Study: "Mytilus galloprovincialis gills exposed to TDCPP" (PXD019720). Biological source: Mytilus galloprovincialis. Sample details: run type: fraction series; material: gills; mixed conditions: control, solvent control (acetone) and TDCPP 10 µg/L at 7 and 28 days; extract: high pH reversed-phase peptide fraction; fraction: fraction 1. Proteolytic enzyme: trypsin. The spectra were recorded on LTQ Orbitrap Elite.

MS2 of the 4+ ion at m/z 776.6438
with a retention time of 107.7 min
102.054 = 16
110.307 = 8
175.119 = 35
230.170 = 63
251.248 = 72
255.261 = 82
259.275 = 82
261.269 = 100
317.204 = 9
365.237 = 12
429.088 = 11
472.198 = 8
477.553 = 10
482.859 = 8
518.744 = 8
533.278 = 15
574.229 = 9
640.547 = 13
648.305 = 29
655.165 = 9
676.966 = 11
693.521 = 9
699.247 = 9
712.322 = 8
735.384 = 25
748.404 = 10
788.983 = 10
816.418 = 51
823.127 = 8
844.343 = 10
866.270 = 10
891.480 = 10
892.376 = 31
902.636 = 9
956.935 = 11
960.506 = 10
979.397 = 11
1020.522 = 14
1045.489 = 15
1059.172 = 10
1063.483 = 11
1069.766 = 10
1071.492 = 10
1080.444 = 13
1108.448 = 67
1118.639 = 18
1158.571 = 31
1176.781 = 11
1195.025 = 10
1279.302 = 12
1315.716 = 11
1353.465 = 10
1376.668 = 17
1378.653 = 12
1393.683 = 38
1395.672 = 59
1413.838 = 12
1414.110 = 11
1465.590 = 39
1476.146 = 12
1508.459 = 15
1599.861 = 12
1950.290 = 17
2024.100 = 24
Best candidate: [TMT6plex]-STDDEDSELEDYK[TMT6plex]ITEDQK[TMT6plex]R
Chance of being right: 0.90
PTMs: a TMT 6/10/11-plex tag on the N-terminus, a TMT 6/10/11-plex tag on K13 and a TMT 6/10/11-plex tag on K19 | Molecular formula: C122[13C]12H214N29[15N]3O51 | Theoretical neutral mass: 3102.5449 Da | Precursor mass error: +0.4 ppm | Matched intensity: 21% | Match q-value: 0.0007 | From protein: Coiled-coil domain-containing protein 181 (MGAL_10B032529, A0A8B6CN81) | Location: 88-107 | Neutral mass: 3102.546 Da
Labelled peaks:
| m/z | ion |
|---|---|
| 102.054 | immonium E |
| 175.119 | y1 |
| 230.170 | cleaved tag |
| 317.204 | b1 |
| 533.278 | b3 |
| 648.305 | b4 |
| 892.376 | b6 |
| 1108.448 | b8 |
| 1118.639 | y7 |